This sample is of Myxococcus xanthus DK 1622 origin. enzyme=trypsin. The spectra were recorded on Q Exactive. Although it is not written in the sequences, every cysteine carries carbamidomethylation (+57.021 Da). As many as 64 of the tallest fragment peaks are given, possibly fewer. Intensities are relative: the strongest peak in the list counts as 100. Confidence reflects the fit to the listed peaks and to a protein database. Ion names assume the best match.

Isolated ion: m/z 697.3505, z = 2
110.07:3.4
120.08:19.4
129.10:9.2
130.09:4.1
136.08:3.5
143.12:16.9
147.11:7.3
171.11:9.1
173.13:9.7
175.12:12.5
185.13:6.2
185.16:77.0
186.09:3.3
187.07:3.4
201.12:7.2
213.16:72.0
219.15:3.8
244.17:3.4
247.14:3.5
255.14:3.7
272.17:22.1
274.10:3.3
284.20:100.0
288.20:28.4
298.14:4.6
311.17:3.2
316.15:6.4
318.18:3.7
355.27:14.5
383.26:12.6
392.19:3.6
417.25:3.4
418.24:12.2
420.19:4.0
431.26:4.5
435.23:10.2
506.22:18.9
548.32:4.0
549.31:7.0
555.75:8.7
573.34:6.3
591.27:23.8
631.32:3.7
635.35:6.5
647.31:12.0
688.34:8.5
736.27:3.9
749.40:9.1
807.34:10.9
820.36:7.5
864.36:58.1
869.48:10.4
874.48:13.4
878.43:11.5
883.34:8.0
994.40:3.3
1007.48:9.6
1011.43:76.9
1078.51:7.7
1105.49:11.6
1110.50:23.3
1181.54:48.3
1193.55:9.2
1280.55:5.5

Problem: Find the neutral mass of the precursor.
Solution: By the relation M = (m/z − 1.00728) × 2, M is 1392.686 Da.

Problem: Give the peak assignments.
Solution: 120.08 imm F; 129.10 y1-H2O+; 130.09 y1-NH3+; 143.12 internal AV-CO; 147.11 y1+; 171.11 internal AV; 185.13 internal IA; 185.16 a2+; 213.16 b2+; 219.15 internal VF-CO; 247.14 internal VF; 284.20 b3+; 318.18 internal AVF; 355.27 a4+; 383.26 b4+; 418.24 y3+; 431.26 internal IAVF; 506.22 y9++; 555.75 y10++; 591.27 y11++; 647.31 y6+; 688.34 precursor-H2O++; 807.34 y7+; 864.36 y8+; 994.40 y9-NH3+; 1011.43 y9+; 1110.50 y10+; 1181.54 y11+

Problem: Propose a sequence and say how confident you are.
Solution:
#1 VIAVFGCGGDRDK (prob. 99%)

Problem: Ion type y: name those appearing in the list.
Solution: y1, y3, y6, y7, y8, y9, y10 and y11.

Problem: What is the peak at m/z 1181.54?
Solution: It is y11+ at m/z 1181.54: the last 11 residues (AVFGCGGDRDK), charge 1+.

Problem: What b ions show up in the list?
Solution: b2, b3 and b4.

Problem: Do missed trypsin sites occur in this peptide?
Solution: Number missed: 1, directly after R11.